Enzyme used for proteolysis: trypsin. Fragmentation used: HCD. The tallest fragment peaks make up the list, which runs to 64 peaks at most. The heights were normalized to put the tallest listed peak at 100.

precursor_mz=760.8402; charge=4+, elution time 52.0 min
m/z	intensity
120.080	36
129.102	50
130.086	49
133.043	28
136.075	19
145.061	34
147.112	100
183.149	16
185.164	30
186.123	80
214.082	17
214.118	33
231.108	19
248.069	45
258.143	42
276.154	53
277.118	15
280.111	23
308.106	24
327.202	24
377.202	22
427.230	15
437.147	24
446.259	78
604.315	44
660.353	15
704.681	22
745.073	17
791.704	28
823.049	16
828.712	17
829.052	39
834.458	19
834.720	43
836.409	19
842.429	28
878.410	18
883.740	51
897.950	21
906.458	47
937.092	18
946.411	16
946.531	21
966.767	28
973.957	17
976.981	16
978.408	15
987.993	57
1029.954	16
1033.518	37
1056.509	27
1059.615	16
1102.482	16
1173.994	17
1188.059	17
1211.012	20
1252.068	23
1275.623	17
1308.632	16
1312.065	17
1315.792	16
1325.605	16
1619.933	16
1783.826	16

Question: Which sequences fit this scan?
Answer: GSSC[+57.0215]FEC[+57.0215]THYQSFLEYREVVDGLEK
Est. probability: 99%

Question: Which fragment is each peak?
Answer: 120.08 -> immonium F | 129.10 -> y1-H2O | 130.09 -> y1-NH3 | 133.04 -> immonium C(cam) | 136.08 -> immonium Y | 145.06 -> b2 | 147.11 -> y1 | 214.08 -> b3-H2O | 248.07 -> internal SC[+57.0215] | 258.14 -> y2-H2O | 276.15 -> y2 | 277.12 -> internal FE | 280.11 -> internal C[+57.0215]F-CO | 308.11 -> internal C[+57.0215]F | 437.15 -> internal C[+57.0215]FE | 446.26 -> y4 | 604.32 -> y10^2+ | 660.35 -> y6 | 704.68 -> y17^3+ | 791.70 -> y19^3+ | 834.72 -> y20^3+ | 842.43 -> y14^2+ | 883.74 -> y21^3+ | 897.95 -> y15-NH3^2+ | 906.46 -> y15^2+ | 937.09 -> y22^3+ | 987.99 -> y16^2+ | 1056.51 -> y17^2+

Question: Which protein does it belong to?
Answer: Catechol O-methyltransferase (COMT, P21964), residues 235 to 259.